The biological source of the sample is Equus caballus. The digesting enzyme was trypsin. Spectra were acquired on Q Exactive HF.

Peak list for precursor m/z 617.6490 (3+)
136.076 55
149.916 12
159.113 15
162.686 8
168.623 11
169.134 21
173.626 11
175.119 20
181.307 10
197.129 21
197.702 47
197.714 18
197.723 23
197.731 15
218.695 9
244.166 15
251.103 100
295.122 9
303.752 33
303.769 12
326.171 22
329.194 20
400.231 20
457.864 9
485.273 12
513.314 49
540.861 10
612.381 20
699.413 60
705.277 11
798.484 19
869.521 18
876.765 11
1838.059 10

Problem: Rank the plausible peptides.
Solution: DYNPVEYTAVSVLAGPR, 0.99

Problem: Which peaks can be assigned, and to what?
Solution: y1 175.119, y3 329.194, y4 400.231, y5 513.314, y6 612.381, y7 699.413, y8 798.484, y9 869.521, a2 251.103, int PV-CO 169.134, int PV 197.129, int PVE 326.171, Imm-Y 136.076

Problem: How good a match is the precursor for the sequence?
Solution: The m/z should be 617.6476 in theory, so the error is +2.2 ppm.

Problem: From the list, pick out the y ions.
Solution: y1, y3, y4, y5, y6, y7, y8 and y9.

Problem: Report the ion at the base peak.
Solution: m/z 251.103 is a2: the first 2 residues (DY), charge 1+, minus CO.

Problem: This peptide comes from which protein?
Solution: ADP-ribose pyrophosphatase, mitochondrial (NUDT9, A0A3Q2HZH7), residues 93 to 109 (not unique: other genes encoding it, 1).